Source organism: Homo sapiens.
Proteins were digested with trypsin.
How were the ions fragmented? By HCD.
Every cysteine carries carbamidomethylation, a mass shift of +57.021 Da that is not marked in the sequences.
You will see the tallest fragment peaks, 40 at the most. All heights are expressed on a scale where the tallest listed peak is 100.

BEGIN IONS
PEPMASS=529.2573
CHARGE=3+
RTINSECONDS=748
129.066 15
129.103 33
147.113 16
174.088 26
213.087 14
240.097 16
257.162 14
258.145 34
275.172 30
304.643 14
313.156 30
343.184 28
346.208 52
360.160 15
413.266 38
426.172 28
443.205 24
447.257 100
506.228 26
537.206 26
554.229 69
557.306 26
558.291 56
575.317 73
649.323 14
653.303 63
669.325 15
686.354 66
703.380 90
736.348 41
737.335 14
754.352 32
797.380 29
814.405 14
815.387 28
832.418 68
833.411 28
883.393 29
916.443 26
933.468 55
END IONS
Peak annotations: 147.113 (y1 +K), 275.172 (y2 +Q), 346.208 (y3 +A), 447.257 (y4 +T), 575.317 (y5 +Q), 703.380 (y6 +Q), 832.418 (y7 +E), 933.468 (y8 +T), 649.323 (y11 2+ +HQV), 426.172 (b4), 554.229 (b5 +Q), 653.303 (b6 +V), 754.352 (b7 +T), 883.393 (b8 +E), 506.228 (b9 2+ +Q), 129.103 (y1-H2O), 257.162 (y2-H2O), 258.145 (y2-NH3), 557.306 (y5-H2O), 558.291 (y5-NH3), 686.354 (y6-NH3), 343.184 (y6-H2O 2+), 814.405 (y7-H2O), 815.387 (y7-NH3), 916.443 (y8-NH3), 537.206 (b5-NH3), 174.088 (a2)
Top candidate: NSSHQVTEQQTAQK (firm)
Modifications: none | Calculated monoisotopic mass: 1584.7492 Da | Precursor error: +0.5 ppm | Explained intensity: 79% | Cleavages seen: 11 of 13 | Source protein: Spermatogenic leucine zipper protein 1 (SPZ1, Q9BXG8) | Protein positions: 55-68 | Protein's organism: Homo sapiens | Stretches of unproven order: N1-S3